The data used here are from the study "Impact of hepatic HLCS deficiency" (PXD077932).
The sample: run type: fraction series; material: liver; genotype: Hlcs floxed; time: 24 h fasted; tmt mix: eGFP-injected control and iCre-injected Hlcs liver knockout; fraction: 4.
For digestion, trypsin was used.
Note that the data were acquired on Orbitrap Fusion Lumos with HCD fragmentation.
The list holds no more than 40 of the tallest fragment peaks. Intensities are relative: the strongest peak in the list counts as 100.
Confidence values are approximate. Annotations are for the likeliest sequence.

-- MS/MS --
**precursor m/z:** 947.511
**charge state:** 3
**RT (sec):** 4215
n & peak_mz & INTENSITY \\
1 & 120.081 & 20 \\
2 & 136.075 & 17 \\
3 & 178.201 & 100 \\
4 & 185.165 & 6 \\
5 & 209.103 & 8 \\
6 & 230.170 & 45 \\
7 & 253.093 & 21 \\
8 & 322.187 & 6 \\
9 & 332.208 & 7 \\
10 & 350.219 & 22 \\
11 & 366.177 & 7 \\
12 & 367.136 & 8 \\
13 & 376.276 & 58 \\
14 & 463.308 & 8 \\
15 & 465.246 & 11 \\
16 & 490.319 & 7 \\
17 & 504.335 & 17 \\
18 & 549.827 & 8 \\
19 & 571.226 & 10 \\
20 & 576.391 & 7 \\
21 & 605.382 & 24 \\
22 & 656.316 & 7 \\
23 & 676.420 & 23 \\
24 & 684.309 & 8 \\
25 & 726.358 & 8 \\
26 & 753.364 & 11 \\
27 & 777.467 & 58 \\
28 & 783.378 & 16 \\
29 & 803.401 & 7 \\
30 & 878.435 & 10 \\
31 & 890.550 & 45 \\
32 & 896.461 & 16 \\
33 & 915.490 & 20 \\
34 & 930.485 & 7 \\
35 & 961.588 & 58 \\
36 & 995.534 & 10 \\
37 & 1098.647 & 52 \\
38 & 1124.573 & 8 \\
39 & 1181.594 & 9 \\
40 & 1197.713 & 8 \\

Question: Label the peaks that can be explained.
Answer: y1 +K[TMT6plex] 376.276 | y2 +Q 504.335 | y3 +T 605.382 | y4 +A 676.420 | y5 +T 777.467 | y6 +I 890.550 | y7 +A 961.588 | y8 +H 1098.647 | y8++ 549.827 | y9 +V 1197.713 | b3 +VIH 350.219 | b4 +D 465.246 | b6 +NF 726.358 | b7 +G 783.378 | b8 +I 896.461 | b9 +V 995.534 | b10 +E 1124.573 | b11 +G 1181.594 | b3-H2O 332.208 | a2 185.165 | internal HA 209.103 | internal HD 253.093 | internal HAI 322.187 | internal IHD 366.177 | internal HDN 367.136 | imm. F 120.081 | intact tag 230.170

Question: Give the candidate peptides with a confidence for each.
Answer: VIHDNFGIVEGLM[Oxidation]TTVHAITATQK[TMT6plex] [0.99]

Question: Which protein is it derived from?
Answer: Glyceraldehyde-3-phosphate dehydrogenase (Gapdh, P16858), residues 161 to 184 (shared; other genes: 2).